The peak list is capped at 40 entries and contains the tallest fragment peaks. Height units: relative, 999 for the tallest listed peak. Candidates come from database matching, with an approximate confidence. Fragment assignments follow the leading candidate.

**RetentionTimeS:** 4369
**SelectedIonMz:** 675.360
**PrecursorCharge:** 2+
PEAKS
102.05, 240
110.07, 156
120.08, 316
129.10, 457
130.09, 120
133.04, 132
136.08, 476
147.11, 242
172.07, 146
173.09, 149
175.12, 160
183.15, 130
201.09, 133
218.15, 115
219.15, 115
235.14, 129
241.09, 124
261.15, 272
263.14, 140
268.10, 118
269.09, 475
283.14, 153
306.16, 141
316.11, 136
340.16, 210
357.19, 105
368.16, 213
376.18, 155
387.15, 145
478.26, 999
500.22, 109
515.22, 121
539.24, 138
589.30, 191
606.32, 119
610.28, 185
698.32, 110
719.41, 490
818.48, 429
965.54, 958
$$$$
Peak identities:
y1 +K	147.11
y2 +A	218.15
y4 +PY	478.26
y5 +Q	606.32
y6 +L	719.41
y7 +V	818.48
y8 +F	965.54
b2 +GN	172.07
y1-H2O	129.10
y1-NH3	130.09
y5-NH3	589.30
b4-H2O	268.10
b4-NH3	269.09
b5-NH3	368.16
b6-NH3	515.22
Imm-F	120.08
Imm-Y	136.08
Match: GNGGVFVLQPYAK
Est. probability: 98%
Observed mass: 1348.705 Da
Residues the ladder does not order: G1-N2, G3-V5, P10-Y11

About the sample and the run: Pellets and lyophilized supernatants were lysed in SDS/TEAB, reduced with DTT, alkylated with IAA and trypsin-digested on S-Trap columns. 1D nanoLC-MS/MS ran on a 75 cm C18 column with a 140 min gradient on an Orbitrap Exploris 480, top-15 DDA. Digested with trypsin. Instrument: Orbitrap Exploris 480 (fragmentation by HCD).